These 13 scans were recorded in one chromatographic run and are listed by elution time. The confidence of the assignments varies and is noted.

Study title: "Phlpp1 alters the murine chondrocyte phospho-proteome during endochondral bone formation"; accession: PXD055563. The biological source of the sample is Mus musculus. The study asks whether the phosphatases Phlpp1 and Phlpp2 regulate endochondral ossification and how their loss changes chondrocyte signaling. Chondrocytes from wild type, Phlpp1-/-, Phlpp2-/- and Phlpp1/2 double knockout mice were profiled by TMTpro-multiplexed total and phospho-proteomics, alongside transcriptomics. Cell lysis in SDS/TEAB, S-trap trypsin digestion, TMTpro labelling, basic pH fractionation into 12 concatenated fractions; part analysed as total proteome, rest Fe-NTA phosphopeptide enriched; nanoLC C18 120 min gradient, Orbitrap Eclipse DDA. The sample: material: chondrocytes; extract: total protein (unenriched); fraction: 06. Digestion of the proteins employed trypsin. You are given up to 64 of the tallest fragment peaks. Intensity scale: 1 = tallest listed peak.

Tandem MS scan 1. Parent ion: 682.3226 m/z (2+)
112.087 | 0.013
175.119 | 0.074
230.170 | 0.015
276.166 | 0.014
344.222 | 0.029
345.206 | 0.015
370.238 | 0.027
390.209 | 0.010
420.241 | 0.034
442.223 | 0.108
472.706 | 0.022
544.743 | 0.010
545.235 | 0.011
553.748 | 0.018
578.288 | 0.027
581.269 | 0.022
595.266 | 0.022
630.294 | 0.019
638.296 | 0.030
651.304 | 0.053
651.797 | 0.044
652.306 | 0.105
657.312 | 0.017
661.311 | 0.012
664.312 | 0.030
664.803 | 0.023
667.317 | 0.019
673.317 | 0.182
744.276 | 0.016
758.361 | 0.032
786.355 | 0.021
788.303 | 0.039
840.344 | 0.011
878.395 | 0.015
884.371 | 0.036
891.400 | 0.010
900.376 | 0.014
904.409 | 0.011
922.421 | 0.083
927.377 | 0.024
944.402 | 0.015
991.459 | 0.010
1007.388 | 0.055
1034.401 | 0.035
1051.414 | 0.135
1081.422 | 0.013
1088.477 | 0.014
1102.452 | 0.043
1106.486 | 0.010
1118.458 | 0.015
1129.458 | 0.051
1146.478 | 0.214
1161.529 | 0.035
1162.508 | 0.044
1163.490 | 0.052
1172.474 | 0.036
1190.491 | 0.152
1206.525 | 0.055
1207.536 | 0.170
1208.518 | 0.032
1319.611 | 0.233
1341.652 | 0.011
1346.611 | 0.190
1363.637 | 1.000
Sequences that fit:
- [+304.2071]-DTNESTNTR with a sodium ion in place of a proton (+21.982 Da) (unlocalised)	tentative, 40%
Annotated peaks: 112.087 = immonium R-NH3 | 175.119 = y1 | 276.166 = y2 | 390.209 = y3 | 442.223 = b1 | 578.288 = y5 | 657.312 = b3 | 673.317 = prec-H2O(2+) | 758.361 = a4 | 786.355 = b4 | 904.409 = y8-H2O | 922.421 = y8 | 1088.477 = b7 | 1363.637 = prec

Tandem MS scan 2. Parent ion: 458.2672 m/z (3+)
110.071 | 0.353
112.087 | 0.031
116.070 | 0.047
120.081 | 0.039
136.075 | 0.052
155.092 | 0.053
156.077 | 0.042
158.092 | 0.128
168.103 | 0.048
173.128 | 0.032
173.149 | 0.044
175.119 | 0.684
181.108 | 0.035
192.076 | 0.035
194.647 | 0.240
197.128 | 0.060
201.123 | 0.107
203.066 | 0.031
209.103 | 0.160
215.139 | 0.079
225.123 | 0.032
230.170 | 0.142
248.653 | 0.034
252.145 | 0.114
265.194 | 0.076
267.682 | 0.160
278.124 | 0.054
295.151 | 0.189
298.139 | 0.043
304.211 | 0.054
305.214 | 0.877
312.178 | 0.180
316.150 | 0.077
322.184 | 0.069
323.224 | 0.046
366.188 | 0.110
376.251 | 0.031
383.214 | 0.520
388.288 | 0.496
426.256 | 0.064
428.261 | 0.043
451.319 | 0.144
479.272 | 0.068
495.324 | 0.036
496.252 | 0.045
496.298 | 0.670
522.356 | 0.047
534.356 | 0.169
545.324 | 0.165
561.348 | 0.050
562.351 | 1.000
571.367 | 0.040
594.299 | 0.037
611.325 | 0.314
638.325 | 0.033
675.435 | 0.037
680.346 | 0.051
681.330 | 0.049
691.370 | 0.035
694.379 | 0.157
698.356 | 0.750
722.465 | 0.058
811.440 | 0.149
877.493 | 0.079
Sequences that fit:
- K[+304.2071]ELSDIAHR	tentative, 60%
- [+304.2071]-KELSDIAHR	speculative, 35%
The fragments leave the site open.
Annotated peaks, taking the likeliest candidate: 110.071 = immonium H | 112.087 = immonium R-NH3 | 158.092 = y1-NH3 | 173.128 = LS-CO internal | 175.119 = y1 | 181.108 = AH-CO internal | 201.123 = LS internal | 203.066 = SD internal | 209.103 = AH internal | 248.653 = y4(2+) | 295.151 = y2-NH3 | 298.139 = LSD-H2O internal | 305.214 = whole tag | 312.178 = y2 | 316.150 = LSD internal | 366.188 = y3-NH3 | 383.214 = y3 | 479.272 = y4-NH3 | 496.298 = y4 | 534.356 = a2 | 545.324 = b2-NH3 | 562.351 = b2 | 594.299 = y5-NH3 | 611.325 = y5 | 675.435 = b3 | 680.346 = y6-H2O | 681.330 = y6-NH3 | 698.356 = y6 | 811.440 = y7 | 877.493 = b5

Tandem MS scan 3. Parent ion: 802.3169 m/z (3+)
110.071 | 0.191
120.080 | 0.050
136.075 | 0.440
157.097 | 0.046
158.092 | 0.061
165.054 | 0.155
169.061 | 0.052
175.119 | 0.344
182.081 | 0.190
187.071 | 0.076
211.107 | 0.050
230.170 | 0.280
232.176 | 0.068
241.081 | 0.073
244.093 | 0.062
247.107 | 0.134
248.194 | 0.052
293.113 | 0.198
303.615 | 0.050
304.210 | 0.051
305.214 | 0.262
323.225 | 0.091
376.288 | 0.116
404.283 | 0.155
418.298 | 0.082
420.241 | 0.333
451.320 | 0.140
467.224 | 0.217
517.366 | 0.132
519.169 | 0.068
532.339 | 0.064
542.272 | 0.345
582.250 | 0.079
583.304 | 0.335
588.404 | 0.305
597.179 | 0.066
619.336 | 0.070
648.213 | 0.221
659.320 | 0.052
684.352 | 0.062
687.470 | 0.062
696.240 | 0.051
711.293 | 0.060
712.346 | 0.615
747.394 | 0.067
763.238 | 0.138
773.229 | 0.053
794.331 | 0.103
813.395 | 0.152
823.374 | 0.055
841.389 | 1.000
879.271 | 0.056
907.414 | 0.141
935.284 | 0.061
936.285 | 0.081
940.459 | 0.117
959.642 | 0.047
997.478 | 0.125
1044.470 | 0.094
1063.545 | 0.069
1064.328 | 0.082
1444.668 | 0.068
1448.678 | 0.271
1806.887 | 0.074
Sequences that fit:
- [+304.2071]-DYEEVGADSAEGDDEGEEY + a sodium ion in place of a proton (+21.982 Da) (site open)	good, 90%
Annotated peaks: 136.075 = immonium Y | 157.097 = VG internal | 182.081 = y1 | 187.071 = AD internal | 244.093 = GAD internal | 293.113 = y2-H2O | 305.214 = whole tag | 420.241 = b1 | 519.169 = y4 | 583.304 = b2 | 648.213 = y5 | 684.352 = a3 | 712.346 = b3 | 763.238 = y6 | 813.395 = a4 | 823.374 = b4-H2O | 841.389 = b4 | 935.284 = y8 | 940.459 = b5 | 997.478 = b6 | 1064.328 = y9

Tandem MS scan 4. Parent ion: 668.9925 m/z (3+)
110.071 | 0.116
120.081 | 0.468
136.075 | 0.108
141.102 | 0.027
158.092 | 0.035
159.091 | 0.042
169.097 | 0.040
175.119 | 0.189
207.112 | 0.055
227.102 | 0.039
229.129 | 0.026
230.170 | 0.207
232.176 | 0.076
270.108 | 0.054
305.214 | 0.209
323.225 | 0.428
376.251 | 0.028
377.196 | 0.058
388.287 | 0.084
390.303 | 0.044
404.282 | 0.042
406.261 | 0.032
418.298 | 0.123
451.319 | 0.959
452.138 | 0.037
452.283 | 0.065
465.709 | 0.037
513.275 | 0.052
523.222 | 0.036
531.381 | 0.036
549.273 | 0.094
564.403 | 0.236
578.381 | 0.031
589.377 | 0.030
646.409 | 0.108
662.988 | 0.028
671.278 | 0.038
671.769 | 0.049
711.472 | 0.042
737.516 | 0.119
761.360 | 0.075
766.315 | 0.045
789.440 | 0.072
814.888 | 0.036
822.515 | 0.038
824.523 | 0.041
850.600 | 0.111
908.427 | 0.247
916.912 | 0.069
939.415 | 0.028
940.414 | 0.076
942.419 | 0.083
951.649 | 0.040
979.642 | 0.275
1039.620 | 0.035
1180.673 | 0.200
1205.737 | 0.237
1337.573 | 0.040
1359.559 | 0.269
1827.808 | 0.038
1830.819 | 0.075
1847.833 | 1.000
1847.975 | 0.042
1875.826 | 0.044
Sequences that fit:
- [+304.2071]-ILDQGEDFPASEMAR plus a sodium ion in place of a proton (+21.982 Da), site not determined	good, 90%
Annotated peaks: 120.081 = immonium F | 158.092 = y1-NH3 | 175.119 = y1 | 229.129 = y2-NH3 | 305.214 = whole tag | 377.196 = y3 | 390.303 = a1 | 418.298 = b1 | 452.138 = QGED[+21.9819] internal | 523.222 = y9(2+) | 531.381 = b2 | 646.409 = b3 | 662.988 = prec-H2O(3+) | 671.278 = y12-H2O(2+) | 671.769 = y12-NH3(2+) | 761.360 = y7 | 908.427 = y8 | 1359.559 = y12

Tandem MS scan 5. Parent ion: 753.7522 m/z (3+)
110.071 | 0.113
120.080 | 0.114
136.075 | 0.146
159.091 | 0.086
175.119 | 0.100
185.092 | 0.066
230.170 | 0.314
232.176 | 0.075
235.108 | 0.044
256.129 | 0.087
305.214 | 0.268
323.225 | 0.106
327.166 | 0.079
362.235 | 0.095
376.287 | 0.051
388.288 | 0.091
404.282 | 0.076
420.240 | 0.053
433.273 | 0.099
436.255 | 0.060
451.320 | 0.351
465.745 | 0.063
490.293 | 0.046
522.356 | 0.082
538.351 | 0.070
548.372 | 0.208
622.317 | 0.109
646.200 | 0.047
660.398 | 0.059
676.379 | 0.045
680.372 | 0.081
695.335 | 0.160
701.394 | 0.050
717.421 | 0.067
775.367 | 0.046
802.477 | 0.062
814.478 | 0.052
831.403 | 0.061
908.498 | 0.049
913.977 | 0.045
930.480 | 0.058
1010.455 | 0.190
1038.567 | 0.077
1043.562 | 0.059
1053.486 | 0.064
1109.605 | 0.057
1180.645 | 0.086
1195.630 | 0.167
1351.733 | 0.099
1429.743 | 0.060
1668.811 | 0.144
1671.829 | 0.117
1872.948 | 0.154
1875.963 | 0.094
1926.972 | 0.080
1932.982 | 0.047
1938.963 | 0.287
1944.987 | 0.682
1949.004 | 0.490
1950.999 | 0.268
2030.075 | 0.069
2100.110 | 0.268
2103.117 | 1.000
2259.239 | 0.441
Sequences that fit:
- [+304.2071]-GAGIGGLGITVEGPSESK[+304.2071] + a sodium ion in place of a proton (+21.982 Da) (site open)	tentative, 40%
Annotated peaks: 305.214 = whole tag | 362.235 = b1 | 433.273 = b2 | 451.320 = y1 | 490.293 = b3 | 538.351 = y2 | 660.398 = b5 | 717.421 = b6 | 908.498 = y6 | 1429.743 = y11 | 2259.239 = prec

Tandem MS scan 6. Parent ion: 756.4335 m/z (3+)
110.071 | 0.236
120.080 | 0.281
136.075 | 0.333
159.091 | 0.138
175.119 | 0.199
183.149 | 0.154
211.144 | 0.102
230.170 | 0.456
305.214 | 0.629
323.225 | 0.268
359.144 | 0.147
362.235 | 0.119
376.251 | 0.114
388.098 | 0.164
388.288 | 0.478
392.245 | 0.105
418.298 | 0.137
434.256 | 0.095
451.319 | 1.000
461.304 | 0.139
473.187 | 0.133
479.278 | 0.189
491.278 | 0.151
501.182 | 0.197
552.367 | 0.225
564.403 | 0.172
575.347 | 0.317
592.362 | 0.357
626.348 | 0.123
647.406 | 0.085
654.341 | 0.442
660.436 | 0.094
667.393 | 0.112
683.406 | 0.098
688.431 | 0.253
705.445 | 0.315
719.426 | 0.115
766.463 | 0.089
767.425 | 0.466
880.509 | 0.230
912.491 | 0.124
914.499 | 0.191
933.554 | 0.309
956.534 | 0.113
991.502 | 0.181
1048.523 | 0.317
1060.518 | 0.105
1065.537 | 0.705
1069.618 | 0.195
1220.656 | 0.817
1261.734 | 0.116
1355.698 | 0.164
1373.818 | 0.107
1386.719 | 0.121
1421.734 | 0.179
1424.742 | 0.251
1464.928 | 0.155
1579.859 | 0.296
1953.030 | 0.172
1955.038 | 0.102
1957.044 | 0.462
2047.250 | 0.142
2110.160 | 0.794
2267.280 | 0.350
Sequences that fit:
- [+304.2071]-GVNLPGAAVDLPAVSEK[+304.2071] and a sodium ion in place of a proton (+21.982 Da), position not fixed by the fragments	good, 90%
Annotated peaks: 305.214 = whole tag | 362.235 = b1 | 451.319 = y1 | 461.304 = b2 | 575.347 = b3 | 660.436 = a4 | 667.393 = y3 | 688.431 = b4 | 766.463 = y4 | 1220.656 = b10 | 1579.859 = y13 | 2267.280 = prec

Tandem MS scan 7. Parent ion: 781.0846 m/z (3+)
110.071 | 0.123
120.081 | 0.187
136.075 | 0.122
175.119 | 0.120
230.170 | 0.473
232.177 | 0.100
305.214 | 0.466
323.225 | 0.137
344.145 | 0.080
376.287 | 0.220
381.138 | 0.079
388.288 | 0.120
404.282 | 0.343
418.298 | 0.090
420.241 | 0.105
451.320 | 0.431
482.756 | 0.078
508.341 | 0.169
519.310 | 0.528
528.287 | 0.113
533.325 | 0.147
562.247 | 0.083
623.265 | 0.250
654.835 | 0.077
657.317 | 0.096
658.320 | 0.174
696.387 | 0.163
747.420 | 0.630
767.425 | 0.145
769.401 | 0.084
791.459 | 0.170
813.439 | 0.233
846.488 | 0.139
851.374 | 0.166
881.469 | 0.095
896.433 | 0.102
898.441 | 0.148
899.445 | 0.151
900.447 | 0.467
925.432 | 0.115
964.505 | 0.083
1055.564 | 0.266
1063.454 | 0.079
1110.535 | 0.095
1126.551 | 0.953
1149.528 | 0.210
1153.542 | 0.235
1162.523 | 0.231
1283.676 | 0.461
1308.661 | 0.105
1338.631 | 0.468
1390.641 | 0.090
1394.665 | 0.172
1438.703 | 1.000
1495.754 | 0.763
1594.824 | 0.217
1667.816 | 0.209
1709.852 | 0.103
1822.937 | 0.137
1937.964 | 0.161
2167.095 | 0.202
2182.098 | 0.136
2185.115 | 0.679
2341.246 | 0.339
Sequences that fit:
- [+304.2071]-VDIDVPDLDIEGPEGK[+304.2071] + a sodium ion in place of a proton (+21.982 Da) (site open)	good, 90%
Annotated peaks: 305.214 = whole tag | 344.145 = DID internal | 376.287 = a1 | 404.282 = b1 | 451.320 = y1 | 508.341 = y2 | 519.310 = b2 | 528.287 = y7(2+) | 747.420 = b4 | 813.439 = y5 | 846.488 = b5 | 1055.564 = y7 | 1283.676 = y9 | 1495.754 = y11 | 1594.824 = y12 | 1709.852 = y13 | 1822.937 = y14 | 1937.964 = y15 | 2341.246 = prec

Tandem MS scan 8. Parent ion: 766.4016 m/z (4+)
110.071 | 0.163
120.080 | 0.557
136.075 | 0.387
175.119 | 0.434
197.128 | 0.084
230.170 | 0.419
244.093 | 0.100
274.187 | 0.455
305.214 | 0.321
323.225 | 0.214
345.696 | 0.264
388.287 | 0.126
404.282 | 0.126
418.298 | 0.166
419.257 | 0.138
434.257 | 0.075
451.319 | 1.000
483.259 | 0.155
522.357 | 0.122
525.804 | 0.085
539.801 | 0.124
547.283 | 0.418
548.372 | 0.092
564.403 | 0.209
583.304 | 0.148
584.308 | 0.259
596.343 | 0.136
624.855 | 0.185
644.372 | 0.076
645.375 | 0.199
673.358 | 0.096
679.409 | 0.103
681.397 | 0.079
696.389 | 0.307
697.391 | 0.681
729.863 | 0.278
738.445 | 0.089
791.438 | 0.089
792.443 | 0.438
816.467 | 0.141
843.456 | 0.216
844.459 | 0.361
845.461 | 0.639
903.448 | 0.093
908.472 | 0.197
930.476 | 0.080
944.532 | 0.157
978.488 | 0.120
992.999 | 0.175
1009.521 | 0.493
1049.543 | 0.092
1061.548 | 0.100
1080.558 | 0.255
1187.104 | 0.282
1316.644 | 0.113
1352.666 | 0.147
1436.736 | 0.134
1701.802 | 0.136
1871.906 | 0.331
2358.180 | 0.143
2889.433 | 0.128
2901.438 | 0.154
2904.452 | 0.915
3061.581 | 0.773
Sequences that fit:
- [+304.2071]-RNDFQLIGIQDGYLSLLQDSGEVR with a sodium ion in place of a proton (+21.982 Da); the site is not settled	tentative, 40%
Annotated peaks: 120.080 = immonium F | 136.075 = immonium Y | 175.119 = y1 | 274.187 = y2 | 305.214 = whole tag | 345.696 = b3(2+) | 483.259 = b5(2+) | 539.801 = b6(2+) | 547.283 = y5 | 596.343 = b7(2+) | 624.855 = b8(2+) | 673.358 = b3-NH3 | 681.397 = b9(2+) | 903.448 = y8 | 992.999 = y18(2+) | 1049.543 = y19(2+) | 1187.104 = y21(2+) | 1436.736 = y13 | 1701.802 = y15 | 1871.906 = y17

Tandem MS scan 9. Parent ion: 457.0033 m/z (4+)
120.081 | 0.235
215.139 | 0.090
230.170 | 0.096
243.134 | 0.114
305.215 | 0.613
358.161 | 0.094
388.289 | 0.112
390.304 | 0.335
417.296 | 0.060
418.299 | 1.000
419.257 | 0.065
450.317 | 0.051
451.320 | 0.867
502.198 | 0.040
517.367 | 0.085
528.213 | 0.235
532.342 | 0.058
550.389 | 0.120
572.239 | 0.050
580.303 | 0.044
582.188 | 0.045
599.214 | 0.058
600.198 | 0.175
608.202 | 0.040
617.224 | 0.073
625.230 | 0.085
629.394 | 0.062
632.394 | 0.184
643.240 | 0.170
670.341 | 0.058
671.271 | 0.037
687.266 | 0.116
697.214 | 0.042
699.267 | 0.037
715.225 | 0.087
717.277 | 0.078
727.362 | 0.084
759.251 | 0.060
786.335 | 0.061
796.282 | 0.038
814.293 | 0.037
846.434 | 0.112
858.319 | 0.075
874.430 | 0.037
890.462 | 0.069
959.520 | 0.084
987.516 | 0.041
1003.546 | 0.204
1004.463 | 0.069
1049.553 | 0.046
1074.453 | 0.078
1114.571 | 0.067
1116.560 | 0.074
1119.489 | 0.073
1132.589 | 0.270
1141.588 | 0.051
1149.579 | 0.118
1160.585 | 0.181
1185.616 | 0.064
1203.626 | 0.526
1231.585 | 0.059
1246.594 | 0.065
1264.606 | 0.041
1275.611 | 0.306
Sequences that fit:
- [+304.2071]-LVDTFLEDVK[+304.2071] + a calcium ion in place of two protons (+37.947 Da) (site open)	good, 90%
Annotated peaks: 120.081 = immonium F | 305.215 = whole tag | 390.304 = a1 | 418.299 = b1 | 451.320 = y1 | 517.367 = b2 | 550.389 = y2 | 632.394 = b3 | 1132.589 = a7 | 1160.585 = b7 | 1275.611 = b8

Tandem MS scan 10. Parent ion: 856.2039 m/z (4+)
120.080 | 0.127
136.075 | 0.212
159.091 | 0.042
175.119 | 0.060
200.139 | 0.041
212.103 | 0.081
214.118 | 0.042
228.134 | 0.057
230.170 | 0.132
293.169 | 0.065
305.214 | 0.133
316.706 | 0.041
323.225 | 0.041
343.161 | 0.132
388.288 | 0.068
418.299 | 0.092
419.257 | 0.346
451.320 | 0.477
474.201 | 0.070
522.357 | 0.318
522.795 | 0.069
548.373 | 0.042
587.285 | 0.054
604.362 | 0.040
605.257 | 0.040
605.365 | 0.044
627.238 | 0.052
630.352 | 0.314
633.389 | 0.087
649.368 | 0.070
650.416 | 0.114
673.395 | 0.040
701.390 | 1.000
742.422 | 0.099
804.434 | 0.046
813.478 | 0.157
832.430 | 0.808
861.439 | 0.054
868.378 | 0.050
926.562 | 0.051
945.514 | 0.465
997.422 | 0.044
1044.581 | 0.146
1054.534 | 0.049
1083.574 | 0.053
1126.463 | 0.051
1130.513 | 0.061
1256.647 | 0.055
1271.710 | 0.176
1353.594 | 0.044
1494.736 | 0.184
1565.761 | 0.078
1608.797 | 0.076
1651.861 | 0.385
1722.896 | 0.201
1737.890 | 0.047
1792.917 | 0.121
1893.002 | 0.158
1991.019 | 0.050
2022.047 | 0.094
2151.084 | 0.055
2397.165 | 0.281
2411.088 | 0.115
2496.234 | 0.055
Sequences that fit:
- [+304.2071]-NPNAMLVNLEEGLAPTYQDVLYQAK[+304.2071] plus a sodium ion in place of a proton (+21.982 Da), site not determined	good, 90%
Annotated peaks: 136.075 = immonium Y | 200.139 = NL-CO internal | 212.103 = PN internal | 214.118 = VN internal | 228.134 = NL internal | 305.214 = whole tag | 343.161 = QDV internal | 419.257 = b1 | 451.320 = y1 | 522.357 = y2 | 605.257 = PTYQD internal | 630.352 = b3 | 633.389 = y3-NH3 | 650.416 = y3 | 673.395 = a4 | 701.390 = b4 | 804.434 = a5 | 813.478 = y4 | 832.430 = b5 | 926.562 = y5 | 945.514 = b6 | 1044.581 = b7 | 1271.710 = b9 | 1608.797 = b12 | 1792.917 = b14 | 1991.019 = b16 | 2022.047 = y15 | 2151.084 = y16 | 2397.165 = b19 | 2496.234 = b20

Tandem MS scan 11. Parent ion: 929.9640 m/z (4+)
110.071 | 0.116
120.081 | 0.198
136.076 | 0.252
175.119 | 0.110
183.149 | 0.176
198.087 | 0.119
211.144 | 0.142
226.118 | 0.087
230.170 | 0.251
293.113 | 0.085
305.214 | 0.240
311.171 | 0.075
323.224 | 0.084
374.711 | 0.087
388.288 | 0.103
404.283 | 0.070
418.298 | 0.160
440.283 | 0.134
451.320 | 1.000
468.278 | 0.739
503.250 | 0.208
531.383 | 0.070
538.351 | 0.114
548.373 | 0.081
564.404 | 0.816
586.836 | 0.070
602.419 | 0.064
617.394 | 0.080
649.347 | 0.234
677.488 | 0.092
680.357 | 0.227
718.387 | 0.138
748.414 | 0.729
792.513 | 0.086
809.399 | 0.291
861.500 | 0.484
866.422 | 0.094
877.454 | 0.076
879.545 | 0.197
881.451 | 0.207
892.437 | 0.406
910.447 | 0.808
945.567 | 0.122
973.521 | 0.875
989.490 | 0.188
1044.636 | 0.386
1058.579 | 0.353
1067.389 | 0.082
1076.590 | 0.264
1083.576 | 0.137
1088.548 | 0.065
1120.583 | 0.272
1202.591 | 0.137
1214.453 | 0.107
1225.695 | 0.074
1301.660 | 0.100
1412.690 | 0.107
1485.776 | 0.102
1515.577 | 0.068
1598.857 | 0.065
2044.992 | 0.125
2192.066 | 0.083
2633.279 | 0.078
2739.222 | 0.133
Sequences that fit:
- [+304.2071]-YPDETPLYEIFSQENLEDNDVSDILK[+304.2071], carrying a sodium ion in place of a proton (+21.982 Da) at an undetermined site	good, 90%
Annotated peaks: 120.081 = immonium F | 136.076 = immonium Y | 183.149 = PL-CO internal | 211.144 = PL internal | 293.113 = YE internal | 305.214 = whole tag | 451.320 = y1 | 468.278 = b1 | 503.250 = PLYE internal | 564.404 = y2 | 677.488 = y3 | 680.357 = b3 | 792.513 = y4 | 809.399 = b4 | 879.545 = y5 | 892.437 = b5-H2O | 910.447 = b5 | 989.490 = b6-H2O | 1120.583 = b7 | 1412.690 = b9 | 2044.992 = y15 | 2192.066 = y16 | 2739.222 = b20

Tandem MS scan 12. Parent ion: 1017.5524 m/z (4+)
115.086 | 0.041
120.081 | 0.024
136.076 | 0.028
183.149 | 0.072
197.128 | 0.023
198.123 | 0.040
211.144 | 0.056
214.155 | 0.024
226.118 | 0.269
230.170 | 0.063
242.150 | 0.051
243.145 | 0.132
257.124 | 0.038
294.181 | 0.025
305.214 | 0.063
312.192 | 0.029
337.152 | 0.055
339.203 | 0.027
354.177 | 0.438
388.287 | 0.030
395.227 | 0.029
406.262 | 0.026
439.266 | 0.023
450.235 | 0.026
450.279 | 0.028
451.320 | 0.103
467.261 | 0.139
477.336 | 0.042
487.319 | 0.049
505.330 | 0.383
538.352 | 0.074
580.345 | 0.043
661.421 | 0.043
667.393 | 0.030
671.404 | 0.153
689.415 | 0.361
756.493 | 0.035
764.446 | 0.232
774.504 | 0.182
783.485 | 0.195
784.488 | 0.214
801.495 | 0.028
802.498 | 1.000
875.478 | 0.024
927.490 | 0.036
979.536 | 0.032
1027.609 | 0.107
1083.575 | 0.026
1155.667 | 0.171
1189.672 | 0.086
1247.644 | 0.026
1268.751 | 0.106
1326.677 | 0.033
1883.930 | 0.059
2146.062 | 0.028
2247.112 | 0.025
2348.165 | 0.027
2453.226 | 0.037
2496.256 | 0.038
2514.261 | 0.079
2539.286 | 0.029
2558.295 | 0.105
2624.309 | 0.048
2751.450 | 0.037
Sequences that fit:
- [+304.2071]-SLPSLPQQLIQPLTTYVSGGVQEVPLSQPESK[+304.2071] with a calcium ion in place of two protons (+37.947 Da) (unlocalised)	good, 90%
Annotated peaks: 136.076 = immonium Y | 183.149 = LP-CO internal | 197.128 = VP internal | 198.123 = PQ-CO internal | 211.144 = LP internal | 214.155 = QL-CO internal | 226.118 = PQ internal | 242.150 = QL internal | 257.124 = QQ internal | 294.181 = PLT-H2O internal | 305.214 = whole tag | 312.192 = PLT internal | 339.203 = LPQ internal | 354.177 = PQQ internal | 395.227 = PSLP internal | 451.320 = y1 | 467.261 = LPQQ internal | 477.336 = a2 | 487.319 = b2-H2O | 505.330 = b2 | 538.352 = y2 | 580.345 = PQQLI internal | 661.421 = a4 | 667.393 = y3 | 671.404 = b4-H2O | 689.415 = b4 | 764.446 = y4 | 774.504 = a5 | 784.488 = b5-H2O | 802.498 = b5 | 875.478 = y5-NH3 | 979.536 = y6 | 1027.609 = b7 | 1155.667 = b8 | 1189.672 = y8 | 1268.751 = b9 | 1883.930 = y15 | 2146.062 = y17 | 2247.112 = y18 | 2348.165 = y19 | 2558.295 = y21

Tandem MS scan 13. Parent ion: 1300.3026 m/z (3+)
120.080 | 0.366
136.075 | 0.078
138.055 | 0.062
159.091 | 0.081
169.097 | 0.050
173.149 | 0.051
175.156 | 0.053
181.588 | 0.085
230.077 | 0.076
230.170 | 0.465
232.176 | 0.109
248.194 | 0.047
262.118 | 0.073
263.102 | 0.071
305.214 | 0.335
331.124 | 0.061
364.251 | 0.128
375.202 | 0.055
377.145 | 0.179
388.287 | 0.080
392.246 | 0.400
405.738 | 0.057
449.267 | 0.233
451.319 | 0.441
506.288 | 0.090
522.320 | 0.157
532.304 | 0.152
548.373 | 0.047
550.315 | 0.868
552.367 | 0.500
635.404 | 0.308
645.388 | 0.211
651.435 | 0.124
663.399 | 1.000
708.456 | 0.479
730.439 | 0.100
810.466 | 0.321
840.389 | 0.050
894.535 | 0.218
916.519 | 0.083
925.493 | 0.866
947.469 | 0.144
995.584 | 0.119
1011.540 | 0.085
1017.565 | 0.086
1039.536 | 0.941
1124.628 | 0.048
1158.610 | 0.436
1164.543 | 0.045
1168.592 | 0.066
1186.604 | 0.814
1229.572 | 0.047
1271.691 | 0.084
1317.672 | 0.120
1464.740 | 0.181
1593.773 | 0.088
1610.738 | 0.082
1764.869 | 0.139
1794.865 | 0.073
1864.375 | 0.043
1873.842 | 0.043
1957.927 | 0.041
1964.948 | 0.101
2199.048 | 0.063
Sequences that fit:
- [+304.2071]-SGTIFDNFLITNDEAYAEEFGNETWGVTK[+304.2071] with a sodium ion in place of a proton (+21.982 Da); the site is not settled	good, 90%
Annotated peaks: 120.080 = immonium F | 136.075 = immonium Y | 159.091 = immonium W | 230.077 = DN internal | 262.118 = NF internal | 263.102 = FD internal | 305.214 = whole tag | 364.251 = a1 | 375.202 = NFL internal | 377.145 = FDN internal | 392.246 = b1 | 449.267 = b2 | 451.319 = y1 | 522.320 = a3 | 532.304 = b3-H2O | 550.315 = b3 | 552.367 = y2 | 635.404 = a4 | 645.388 = b4-H2O | 651.435 = y3 | 663.399 = b4 | 708.456 = y4 | 810.466 = b5 | 894.535 = y5 | 925.493 = b6 | 995.584 = y6 | 1011.540 = a7 | 1039.536 = b7 | 1124.628 = y7 | 1158.610 = a8 | 1168.592 = b8-H2O | 1186.604 = b8 | 1764.869 = b13 | 1964.948 = b15 | 2199.048 = b17